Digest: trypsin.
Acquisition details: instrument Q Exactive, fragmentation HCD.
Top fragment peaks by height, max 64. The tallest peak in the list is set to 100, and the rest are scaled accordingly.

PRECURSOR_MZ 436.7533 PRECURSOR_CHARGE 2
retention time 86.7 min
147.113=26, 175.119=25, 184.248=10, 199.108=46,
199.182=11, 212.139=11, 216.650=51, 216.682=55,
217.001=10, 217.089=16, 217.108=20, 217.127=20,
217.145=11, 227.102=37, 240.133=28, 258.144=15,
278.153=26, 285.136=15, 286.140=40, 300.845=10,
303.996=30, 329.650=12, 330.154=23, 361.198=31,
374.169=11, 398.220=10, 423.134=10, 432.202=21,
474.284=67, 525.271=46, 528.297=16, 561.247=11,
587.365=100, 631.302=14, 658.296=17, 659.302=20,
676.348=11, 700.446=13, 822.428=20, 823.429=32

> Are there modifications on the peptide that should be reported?
None to report.

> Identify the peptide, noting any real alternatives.
DGLLLWR (good, 95%)

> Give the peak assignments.
* 175.12 = y1+
* 258.14 = a3+
* 286.14 = b3+
* 361.20 = y2+
* 474.28 = y3+
* 587.37 = y4+
* 700.45 = y5+